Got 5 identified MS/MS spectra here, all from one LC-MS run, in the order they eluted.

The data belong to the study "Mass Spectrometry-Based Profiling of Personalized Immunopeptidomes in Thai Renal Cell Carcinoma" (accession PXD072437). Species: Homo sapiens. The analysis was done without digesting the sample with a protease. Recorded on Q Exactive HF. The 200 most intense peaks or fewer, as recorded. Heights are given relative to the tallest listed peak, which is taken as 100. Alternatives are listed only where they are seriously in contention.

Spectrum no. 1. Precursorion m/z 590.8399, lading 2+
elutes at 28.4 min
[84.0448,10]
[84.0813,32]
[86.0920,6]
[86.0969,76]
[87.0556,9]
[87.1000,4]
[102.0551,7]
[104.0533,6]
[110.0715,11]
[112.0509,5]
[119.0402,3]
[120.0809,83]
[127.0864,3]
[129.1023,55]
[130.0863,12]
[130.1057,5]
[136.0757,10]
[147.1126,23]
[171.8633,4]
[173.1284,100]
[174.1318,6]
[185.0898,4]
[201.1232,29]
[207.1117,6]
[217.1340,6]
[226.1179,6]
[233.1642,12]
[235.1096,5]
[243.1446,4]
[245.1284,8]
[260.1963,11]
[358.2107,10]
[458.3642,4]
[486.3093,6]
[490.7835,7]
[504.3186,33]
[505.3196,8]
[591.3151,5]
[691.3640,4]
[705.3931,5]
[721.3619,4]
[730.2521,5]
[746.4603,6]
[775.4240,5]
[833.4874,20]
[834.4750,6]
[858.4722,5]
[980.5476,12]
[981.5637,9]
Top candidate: SLFSNKPFLK
ID confidence: 0.99
Lower-ranked matches: n/a
Explained intensity: 80%
Neutral mass: 1179.665 Da
Order not shown by the fragments: S1-L2, N5-K6, P7-F8
Assigned peaks: imm(K-NH3) = 84.0813; imm(L/I) = 86.0969; imm(N) = 87.0556; imm(L/I) isotope = 87.1000; imm(F) = 120.0809; y1-H2O = 129.1023; y1-NH3 = 130.0863; y1-H2O isotope = 130.1057; y1 = 147.1126; a2 = 173.1284; a2 isotope = 174.1318; b2 = 201.1232; internal FS-CO = 207.1117; internal PF-CO = 217.1340; internal FS = 235.1096; internal NK = 243.1446; internal PF = 245.1284; y2 = 260.1963; internal PFL = 358.2107; y4-H2O = 486.3093; y8²⁺ = 490.7835; y4 = 504.3186; y4 isotope = 505.3196; y6 = 746.4603; y7 = 833.4874; y8 = 980.5476

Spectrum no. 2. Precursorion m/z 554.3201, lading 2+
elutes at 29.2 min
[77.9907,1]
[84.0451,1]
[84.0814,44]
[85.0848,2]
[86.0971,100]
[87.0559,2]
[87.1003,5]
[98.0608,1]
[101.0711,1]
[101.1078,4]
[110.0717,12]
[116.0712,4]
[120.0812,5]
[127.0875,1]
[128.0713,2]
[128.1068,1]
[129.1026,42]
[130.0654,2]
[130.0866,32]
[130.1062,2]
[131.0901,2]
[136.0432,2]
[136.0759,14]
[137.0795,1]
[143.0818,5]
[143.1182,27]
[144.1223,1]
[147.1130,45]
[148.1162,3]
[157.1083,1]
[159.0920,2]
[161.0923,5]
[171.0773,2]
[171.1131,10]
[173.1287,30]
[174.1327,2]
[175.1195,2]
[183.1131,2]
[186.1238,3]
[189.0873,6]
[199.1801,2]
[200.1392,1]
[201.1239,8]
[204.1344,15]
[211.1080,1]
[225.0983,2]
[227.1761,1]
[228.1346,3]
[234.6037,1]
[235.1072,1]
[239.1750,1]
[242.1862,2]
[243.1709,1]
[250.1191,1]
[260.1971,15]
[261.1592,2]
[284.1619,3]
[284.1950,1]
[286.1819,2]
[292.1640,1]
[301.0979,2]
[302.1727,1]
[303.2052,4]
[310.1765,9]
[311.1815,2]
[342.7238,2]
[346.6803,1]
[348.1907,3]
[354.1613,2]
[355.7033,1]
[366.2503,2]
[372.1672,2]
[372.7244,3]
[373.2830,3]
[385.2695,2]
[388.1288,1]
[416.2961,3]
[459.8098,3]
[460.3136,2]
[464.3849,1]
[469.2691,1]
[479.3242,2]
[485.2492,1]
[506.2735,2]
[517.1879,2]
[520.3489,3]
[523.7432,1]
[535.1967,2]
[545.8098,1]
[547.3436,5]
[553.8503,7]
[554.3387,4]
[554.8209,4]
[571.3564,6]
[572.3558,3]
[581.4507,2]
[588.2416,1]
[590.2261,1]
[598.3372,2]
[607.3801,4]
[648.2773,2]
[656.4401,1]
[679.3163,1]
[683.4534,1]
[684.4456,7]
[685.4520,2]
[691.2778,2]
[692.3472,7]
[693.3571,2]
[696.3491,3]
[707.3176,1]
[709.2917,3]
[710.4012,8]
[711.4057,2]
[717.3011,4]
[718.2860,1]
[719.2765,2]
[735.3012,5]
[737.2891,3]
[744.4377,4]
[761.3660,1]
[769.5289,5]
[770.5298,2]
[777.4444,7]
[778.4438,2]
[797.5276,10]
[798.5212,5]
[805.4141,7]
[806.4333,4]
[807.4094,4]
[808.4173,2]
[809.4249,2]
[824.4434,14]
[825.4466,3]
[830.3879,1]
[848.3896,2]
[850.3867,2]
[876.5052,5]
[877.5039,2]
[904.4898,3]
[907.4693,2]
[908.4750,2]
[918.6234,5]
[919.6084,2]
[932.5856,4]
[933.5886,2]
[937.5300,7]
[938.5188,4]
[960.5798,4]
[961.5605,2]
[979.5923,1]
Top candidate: GILNYMIRK
ID confidence: 0.99
Lower-ranked matches: n/a
Explained intensity: 53%
Neutral mass: 1106.626 Da
Order not shown by the fragments: G1-I2
Assigned peaks: imm(K-NH3) = 84.0814; imm(K-NH3) isotope = 85.0848; imm(L/I) = 86.0971; imm(N) = 87.0559; imm(L/I) isotope = 87.1003; imm(K) = 101.1078; y1-H2O = 129.1026; y1-NH3 = 130.0866; y1-H2O isotope = 130.1062; y1-NH3 isotope = 131.0901; imm(Y) = 136.0759; imm(Y) isotope = 137.0795; a2 = 143.1182; a2 isotope = 144.1223; y1 = 147.1130; y1 isotope = 148.1162; b2 = 171.1131; internal IL-CO = 199.1801; internal LN-CO = 200.1392; internal IL = 227.1761; internal LN = 228.1346; b3 = 284.1950; y2-NH3 = 286.1819; y5²⁺ = 355.7033; y3 = 416.2961; y7²⁺ = 469.2691; parent-NH3²⁺ = 545.8098; y4 = 547.3436; b6 = 692.3472; b6 isotope = 693.3571; y5 = 710.4012; y5 isotope = 711.4057; b7 = 805.4141; y6-NH3 = 807.4094; y6-NH3 isotope = 808.4173; y6 = 824.4434; y6 isotope = 825.4466; y7 = 937.5300

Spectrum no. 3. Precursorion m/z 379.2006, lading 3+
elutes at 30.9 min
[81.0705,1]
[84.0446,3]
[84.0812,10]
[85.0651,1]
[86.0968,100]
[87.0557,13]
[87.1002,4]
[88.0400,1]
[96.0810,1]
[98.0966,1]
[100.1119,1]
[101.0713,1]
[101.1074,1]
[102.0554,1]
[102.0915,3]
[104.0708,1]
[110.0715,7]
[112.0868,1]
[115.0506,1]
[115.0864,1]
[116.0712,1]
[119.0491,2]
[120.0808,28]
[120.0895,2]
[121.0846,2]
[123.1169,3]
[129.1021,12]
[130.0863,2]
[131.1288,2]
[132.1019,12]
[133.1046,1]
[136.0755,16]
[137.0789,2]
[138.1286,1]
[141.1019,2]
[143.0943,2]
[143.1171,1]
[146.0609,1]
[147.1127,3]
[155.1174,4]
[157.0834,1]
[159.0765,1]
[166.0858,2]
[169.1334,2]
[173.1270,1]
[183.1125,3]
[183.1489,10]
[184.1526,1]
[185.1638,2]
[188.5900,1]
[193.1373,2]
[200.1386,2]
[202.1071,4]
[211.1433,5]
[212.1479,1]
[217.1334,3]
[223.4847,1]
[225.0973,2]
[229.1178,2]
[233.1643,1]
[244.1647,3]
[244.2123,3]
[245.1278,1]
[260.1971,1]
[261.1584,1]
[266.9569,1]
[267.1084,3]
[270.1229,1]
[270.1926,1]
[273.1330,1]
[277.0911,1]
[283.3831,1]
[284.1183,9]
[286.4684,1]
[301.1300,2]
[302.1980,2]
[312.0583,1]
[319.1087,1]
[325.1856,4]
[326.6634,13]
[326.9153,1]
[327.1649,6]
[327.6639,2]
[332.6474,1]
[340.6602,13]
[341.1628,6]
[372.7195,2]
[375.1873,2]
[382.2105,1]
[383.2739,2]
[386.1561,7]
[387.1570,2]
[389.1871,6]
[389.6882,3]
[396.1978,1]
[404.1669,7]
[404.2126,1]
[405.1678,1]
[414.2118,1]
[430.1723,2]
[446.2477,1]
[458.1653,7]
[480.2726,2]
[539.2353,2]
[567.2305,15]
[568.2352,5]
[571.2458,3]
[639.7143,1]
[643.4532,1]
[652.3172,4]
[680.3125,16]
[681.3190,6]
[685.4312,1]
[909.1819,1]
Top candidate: HEHYIPLNL
ID confidence: 0.99
Lower-ranked matches: n/a
Explained intensity: 60%
Neutral mass: 1134.580 Da
Order not shown by the fragments: H1-E2, L7-N8
Assigned peaks: imm(E-H2O) = 84.0446; imm(L/I) = 86.0968; imm(N) = 87.0557; imm(L/I) isotope = 87.1002; imm(E) = 102.0554; imm(H) = 110.0715; y1 = 132.1019; y1 isotope = 133.1046; imm(Y) = 136.0755; imm(Y) isotope = 137.0789; internal IP-CO = 183.1489; internal IP-CO isotope = 184.1526; internal IP = 211.1433; internal IP isotope = 212.1479; y2-NH3 = 229.1178; b2 = 267.1084; internal HY-CO = 273.1330; b4²⁺ = 284.1183; internal HY = 301.1300; internal PLN = 325.1856; b5²⁺ = 340.6602; b5²⁺ isotope = 341.1628; b3-H2O = 386.1561; b3-H2O isotope = 387.1570; b6²⁺ = 389.1871; b6²⁺ isotope = 389.6882; b3 = 404.1669; b3 isotope = 405.1678; internal HYI = 414.2118; internal EHY = 430.1723; a4 = 539.2353; b4 = 567.2305; b4 isotope = 568.2352; a5 = 652.3172; b5 = 680.3125; b5 isotope = 681.3190

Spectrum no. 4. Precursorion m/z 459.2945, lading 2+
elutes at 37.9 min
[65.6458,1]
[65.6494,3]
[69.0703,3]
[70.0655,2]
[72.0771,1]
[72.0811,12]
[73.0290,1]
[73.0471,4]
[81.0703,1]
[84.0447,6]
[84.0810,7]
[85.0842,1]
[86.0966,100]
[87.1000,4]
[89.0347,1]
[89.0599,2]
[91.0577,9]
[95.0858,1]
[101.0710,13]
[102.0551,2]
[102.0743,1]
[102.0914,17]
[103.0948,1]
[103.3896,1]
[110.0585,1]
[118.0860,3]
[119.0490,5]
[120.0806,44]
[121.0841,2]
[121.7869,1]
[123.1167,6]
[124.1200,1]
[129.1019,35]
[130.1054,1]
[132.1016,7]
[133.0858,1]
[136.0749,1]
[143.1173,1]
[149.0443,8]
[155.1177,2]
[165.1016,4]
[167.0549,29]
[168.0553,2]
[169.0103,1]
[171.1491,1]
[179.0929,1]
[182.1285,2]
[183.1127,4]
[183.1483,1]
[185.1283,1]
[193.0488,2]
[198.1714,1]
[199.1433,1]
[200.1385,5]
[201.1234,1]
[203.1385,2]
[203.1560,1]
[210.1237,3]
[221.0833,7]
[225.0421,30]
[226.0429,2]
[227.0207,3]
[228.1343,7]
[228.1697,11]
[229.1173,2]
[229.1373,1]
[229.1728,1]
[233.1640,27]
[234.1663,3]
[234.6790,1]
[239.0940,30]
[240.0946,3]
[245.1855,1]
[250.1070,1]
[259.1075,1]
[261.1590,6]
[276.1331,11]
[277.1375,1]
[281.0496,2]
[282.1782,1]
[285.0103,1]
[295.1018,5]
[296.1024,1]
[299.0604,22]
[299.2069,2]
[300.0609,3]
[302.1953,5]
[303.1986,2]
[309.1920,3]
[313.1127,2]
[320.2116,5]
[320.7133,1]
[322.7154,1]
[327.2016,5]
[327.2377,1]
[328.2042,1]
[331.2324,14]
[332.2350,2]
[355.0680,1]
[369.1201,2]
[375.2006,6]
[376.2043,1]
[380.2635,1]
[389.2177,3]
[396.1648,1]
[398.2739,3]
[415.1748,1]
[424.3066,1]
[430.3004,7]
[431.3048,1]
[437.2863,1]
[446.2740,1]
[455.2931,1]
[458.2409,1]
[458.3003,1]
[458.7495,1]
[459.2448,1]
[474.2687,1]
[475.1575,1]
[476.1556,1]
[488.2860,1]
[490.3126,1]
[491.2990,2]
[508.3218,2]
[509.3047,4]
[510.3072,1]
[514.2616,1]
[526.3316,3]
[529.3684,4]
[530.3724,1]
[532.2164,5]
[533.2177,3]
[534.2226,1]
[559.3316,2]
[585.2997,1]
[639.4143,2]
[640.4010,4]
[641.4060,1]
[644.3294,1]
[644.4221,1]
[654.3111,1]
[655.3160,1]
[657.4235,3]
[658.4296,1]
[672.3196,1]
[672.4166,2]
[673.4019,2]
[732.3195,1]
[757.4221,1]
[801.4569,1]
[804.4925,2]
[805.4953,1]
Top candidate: IFQVVKAL
ID confidence: 0.99
Lower-ranked matches: n/a
Explained intensity: 44%
Neutral mass: 916.574 Da
Order not shown by the fragments: none
Assigned peaks: imm(V) = 72.0811; imm(Q-NH3) = 84.0447; imm(K-NH3) = 84.0810; imm(K-NH3) isotope = 85.0842; imm(L/I) = 86.0966; imm(L/I) isotope = 87.1000; imm(Q) = 101.0710; imm(Q) isotope = 102.0743; imm(F) = 120.0806; imm(F) isotope = 121.0841; y1 = 132.1016; y2-H2O = 185.1283; y2 = 203.1385; a2 = 233.1640; a2 isotope = 234.1663; b2 = 261.1590; internal VKA = 299.2069; internal QVV = 327.2016; internal VVK = 327.2377; internal QVV isotope = 328.2042; y3 = 331.2324; y3 isotope = 332.2350; internal FQV = 375.2006; internal FQV isotope = 376.2043; b3 = 389.2177; internal VVKA = 398.2739; y4 = 430.3004; y4 isotope = 431.3048; internal QVVK = 455.2931; internal FQVV = 474.2687; b4 = 488.2860; y5 = 529.3684; y5 isotope = 530.3724; y6-NH3 = 640.4010; y6-NH3 isotope = 641.4060; y6 = 657.4235; y6 isotope = 658.4296; y7 = 804.4925; y7 isotope = 805.4953

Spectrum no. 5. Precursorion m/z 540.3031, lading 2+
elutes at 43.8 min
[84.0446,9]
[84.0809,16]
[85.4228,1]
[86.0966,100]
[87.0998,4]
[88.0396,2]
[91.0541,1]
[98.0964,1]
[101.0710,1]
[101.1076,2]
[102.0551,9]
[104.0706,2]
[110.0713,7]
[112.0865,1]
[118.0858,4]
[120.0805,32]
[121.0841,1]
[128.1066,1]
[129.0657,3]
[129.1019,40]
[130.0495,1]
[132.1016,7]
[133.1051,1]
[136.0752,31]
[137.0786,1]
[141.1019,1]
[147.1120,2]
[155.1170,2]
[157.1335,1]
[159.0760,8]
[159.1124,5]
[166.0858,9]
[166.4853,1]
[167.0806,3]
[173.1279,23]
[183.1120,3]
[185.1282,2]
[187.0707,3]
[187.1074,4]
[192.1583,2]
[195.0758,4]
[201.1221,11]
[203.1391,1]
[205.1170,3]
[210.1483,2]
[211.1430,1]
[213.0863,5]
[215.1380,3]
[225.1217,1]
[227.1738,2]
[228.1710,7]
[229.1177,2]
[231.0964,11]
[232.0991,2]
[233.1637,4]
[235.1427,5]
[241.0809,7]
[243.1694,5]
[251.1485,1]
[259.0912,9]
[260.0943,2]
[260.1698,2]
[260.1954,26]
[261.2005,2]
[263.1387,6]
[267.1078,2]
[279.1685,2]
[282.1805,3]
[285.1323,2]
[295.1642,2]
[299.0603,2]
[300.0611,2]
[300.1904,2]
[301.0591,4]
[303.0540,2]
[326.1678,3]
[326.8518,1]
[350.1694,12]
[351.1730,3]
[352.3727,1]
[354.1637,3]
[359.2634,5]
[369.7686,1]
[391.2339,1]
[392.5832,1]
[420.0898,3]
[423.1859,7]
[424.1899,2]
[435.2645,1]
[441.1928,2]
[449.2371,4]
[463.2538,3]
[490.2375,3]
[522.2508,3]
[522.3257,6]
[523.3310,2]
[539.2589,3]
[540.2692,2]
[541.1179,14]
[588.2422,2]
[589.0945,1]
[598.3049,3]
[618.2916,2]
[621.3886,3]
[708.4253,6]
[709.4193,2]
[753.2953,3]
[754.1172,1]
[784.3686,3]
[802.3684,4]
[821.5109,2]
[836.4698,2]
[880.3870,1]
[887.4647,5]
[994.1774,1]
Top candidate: EEISVYVKL
ID confidence: 0.99
Lower-ranked matches: n/a
Explained intensity: 48%
Neutral mass: 1078.592 Da
Order not shown by the fragments: none
Assigned peaks: imm(E-H2O) = 84.0446; imm(K-NH3) = 84.0809; imm(L/I) = 86.0966; imm(L/I) isotope = 87.0998; imm(K) = 101.1076; a1 = 102.0551; y1 = 132.1016; y1 isotope = 133.1051; imm(Y) = 136.0752; imm(Y) isotope = 137.0786; a2 = 231.0964; a2 isotope = 232.0991; b2-H2O = 241.0809; y2-NH3 = 243.1694; b2 = 259.0912; b2 isotope = 260.0943; y2 = 260.1954; y2 isotope = 261.2005; internal ISV-H2O = 282.1805; internal ISV = 300.1904; internal SVY = 350.1694; internal SVY isotope = 351.1730; b3-H2O = 354.1637; y3 = 359.2634; internal YVK = 391.2339; b4-H2O = 441.1928; internal SVYV = 449.2371; internal ISVY = 463.2538; y4 = 522.3257; y4 isotope = 523.3310; y5 = 621.3886; y6 = 708.4253; y7 = 821.5109